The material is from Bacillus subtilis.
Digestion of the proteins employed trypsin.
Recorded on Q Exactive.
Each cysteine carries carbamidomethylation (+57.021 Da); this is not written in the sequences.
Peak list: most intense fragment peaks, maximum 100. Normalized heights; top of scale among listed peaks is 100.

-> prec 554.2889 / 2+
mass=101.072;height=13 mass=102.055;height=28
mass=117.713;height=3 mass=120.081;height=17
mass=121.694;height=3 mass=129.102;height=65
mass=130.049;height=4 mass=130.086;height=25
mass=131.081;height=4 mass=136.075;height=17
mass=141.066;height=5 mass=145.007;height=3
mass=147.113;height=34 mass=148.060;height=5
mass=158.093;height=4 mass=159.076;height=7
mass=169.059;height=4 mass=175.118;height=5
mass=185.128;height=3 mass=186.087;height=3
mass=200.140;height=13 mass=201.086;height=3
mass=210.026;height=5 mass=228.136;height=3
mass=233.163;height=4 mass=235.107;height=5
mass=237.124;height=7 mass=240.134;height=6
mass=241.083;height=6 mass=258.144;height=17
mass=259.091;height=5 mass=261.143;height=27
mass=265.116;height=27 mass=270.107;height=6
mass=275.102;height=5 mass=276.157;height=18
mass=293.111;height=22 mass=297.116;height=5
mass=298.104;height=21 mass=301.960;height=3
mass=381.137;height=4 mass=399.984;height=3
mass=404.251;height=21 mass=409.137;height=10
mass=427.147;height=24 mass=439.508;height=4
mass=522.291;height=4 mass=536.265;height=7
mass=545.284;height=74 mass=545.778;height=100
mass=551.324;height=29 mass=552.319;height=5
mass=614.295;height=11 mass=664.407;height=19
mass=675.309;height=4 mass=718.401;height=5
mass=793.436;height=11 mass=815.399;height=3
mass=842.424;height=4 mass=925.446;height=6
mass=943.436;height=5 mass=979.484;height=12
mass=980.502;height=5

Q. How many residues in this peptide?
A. Residue count: 9.

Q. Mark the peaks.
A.
  101.072 a1
  102.055 imm(E)
  120.081 imm(F)
  129.102 y1-H2O
  130.086 y1-NH3
  147.113 y1
  158.093 a2
  169.059 b2-NH3
  186.087 b2
  241.083 int EE-H2O
  258.144 y2-H2O
  259.091 int EE
  276.157 y2
  297.116 b3-H2O
  298.104 b3-NH3
  404.251 y3
  427.147 b4-NH3
  545.284 parent-H2O^2
  545.778 parent-NH3^2
  551.324 y4
  664.407 y5
  793.436 y6
  815.399 b7-NH3

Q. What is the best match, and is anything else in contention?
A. QGEELFKEK
Est. probability: 99%
Alternatives: none found

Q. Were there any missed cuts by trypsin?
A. 1 found, after K7.

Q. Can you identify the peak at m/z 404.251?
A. The peak at m/z 404.251 belongs to y3, i.e. the last 3 residues (KEK), charge 1+.

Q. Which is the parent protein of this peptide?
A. Cytochrome c oxidase subunit 2 (ctaC, P24011), residues 261 to 269.

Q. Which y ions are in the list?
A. y1, y2, y3, y4, y5 and y6.